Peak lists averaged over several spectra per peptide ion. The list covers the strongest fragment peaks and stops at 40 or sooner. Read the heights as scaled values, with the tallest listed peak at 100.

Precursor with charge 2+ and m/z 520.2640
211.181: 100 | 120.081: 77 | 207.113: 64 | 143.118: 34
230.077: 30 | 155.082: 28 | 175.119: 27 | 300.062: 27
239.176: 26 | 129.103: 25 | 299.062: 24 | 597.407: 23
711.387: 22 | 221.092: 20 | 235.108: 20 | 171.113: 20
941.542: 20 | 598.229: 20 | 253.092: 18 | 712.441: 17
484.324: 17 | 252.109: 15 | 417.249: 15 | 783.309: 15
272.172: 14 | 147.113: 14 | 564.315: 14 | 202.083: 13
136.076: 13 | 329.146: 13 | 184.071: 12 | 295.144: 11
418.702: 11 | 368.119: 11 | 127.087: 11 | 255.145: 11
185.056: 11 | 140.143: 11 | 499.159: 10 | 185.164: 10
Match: NDVFFAQAK
Assignment confidence: very high
Modifications: none | Chemical formula: C48H70N12O14 | Explained intensity: 25%
Fragment ions: Imm-F at 120.08; y1-H2O at 129.10; y1 at 147.11; a2 at 202.08; b2 at 230.08; b3 at 329.15; y4 at 417.25; y5 at 564.32; y6 at 711.39

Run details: Organism of origin: Escherichia coli. Fragmentation: HCD.